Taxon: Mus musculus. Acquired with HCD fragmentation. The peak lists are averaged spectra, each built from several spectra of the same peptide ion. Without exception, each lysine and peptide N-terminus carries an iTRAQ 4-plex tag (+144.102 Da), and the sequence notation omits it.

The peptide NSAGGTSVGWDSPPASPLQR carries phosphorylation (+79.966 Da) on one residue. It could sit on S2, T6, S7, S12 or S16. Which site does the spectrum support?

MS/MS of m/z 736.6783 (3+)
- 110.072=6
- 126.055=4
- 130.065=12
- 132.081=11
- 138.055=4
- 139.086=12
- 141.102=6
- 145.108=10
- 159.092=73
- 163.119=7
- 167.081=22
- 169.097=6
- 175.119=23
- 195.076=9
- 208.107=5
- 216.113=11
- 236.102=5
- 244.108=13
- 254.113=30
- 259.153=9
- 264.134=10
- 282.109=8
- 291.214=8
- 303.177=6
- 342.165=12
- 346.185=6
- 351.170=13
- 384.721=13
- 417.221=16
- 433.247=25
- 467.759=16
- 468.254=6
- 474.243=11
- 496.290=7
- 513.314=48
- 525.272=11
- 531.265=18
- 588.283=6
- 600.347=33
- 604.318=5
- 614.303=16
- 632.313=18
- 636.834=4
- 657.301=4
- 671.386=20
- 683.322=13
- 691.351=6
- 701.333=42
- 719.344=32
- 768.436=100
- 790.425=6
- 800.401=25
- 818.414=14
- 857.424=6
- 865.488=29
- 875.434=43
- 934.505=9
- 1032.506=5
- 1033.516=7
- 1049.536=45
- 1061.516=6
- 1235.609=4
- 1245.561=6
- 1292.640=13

The site of modification is S12; the peptide is NSAGGTSVGWDS[Phospho]PPASPLQR. y5 at 600.347, y7 at 768.436 and y8 at 865.488: consistent with S12, not with S16. The ion evidence from b7 at 719.344, b8 at 818.414 and b9 at 875.434 matches a modified S12 and not a modification on S7. The assignment to S12 agrees with b6 at 632.313, b7 at 719.344 and b9 at 875.434, while the assignment to T6 does not.

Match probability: 0.99
Peak annotations: 141.102 (internal PA-CO), 145.108 (intact tag), 159.092 (immonium W), 169.097 (internal PA), 175.119 (y1), 216.113 (internal GW-CO), 244.108 (internal GW), 259.153 (b1), 303.177 (y2), 346.185 (b2), 384.721 (y7 2+), 417.221 (b3), 433.247 (y8 2+), 467.759 (y9-H3PO4 2+), 468.254 (y9-H3PO4 2+ 13C), 474.243 (b4), 496.290 (y4-NH3), 513.314 (y4), 525.272 (y10-H3PO4 2+), 531.265 (b5), 600.347 (y5), 604.318 (a6), 614.303 (b6-H2O), 632.313 (b6), 671.386 (y6), 691.351 (a7), 701.333 (b7-H2O), 719.344 (b7), 768.436 (y7), 790.425 (a8), 800.401 (b8-H2O), 818.414 (b8), 857.424 (b9-H2O), 865.488 (y8), 875.434 (b9), 934.505 (y9-H3PO4), 1033.516 (a10), 1049.536 (y10-H3PO4), 1061.516 (b10), 1235.609 (y11-H3PO4), 1245.561 (b12-H3PO4), 1292.640 (y12-H3PO4)